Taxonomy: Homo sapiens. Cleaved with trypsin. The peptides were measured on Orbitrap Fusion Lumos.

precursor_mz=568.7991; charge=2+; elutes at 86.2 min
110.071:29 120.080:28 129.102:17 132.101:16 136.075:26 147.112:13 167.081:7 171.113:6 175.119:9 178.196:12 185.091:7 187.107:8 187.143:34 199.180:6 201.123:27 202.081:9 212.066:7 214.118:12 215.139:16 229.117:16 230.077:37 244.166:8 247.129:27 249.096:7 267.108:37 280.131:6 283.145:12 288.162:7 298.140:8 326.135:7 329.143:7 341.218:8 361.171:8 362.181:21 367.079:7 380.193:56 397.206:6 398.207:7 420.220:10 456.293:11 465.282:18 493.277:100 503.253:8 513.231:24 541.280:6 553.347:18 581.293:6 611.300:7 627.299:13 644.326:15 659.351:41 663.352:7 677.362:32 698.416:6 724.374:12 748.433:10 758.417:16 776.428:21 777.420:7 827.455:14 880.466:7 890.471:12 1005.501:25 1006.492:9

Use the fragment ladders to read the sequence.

Neutral precursor mass: 1135.584 Da, from m/z 568.7991 at charge 2+.

The y-ion series, read from the C-terminus, with a start of 19.018 (water plus a proton):
y1 132.101: +113.083 = L/I
y2 247.129: +115.028 = D
y3 361.171: +114.042 = N
y ion 644.326: +283.155 = an open gap
Delta mass, final y ion to intact peptide (MH+): 492.26 = an open gap

b fragments, read from the N-terminus, starting with one proton (1.007):
b2 267.108: +266.101 = a gap that fits E + H (order open)
b3 380.193: +113.085 = L/I
b4 493.277: +113.084 = L/I
b6 677.362: +184.085 = a gap that fits P + S (order open)
b7 776.428: +99.066 = V
b8 890.471: +114.043 = N
b9 1005.501: +115.030 = D
Going from the last b ion to the whole peptide (MH+ minus water): 113.08 = L/I

Combined: {266.101}LL{184.085}VNDL. These steps give only the mass of each gap. L stands for leucine or isoleucine, which have the same mass.

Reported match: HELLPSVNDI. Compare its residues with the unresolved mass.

266.101: HE, 266.102 by calculation
184.085: PS, 184.085 by calculation
Its calculated mass is 1135.587 Da, and the precursor gives 1135.584.

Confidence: confident
Fragment assignments: 493.277 -> b4, 380.193 -> b3, 659.351 -> b6-H2O, 267.108 -> b2, 230.077 -> int ND, 677.362 -> b6, 110.071 -> immonium H, 247.129 -> y2, 1005.501 -> b9, 513.231 -> int PSVND, 362.181 -> b3-H2O, 776.428 -> b7, 465.282 -> a4, 758.417 -> b7-H2O, 229.117 -> y2-H2O, 132.101 -> y1, 644.326 -> y6, 627.299 -> y6-NH3, 890.471 -> b8, 214.118 -> int VN, 748.433 -> a7, 202.081 -> int ND-CO, 187.107 -> int SV, 361.171 -> y3, 503.253 -> b9²⁺, 167.081 -> int PS-H2O, 185.091 -> int PS, 249.096 -> b2-H2O, 329.143 -> int VND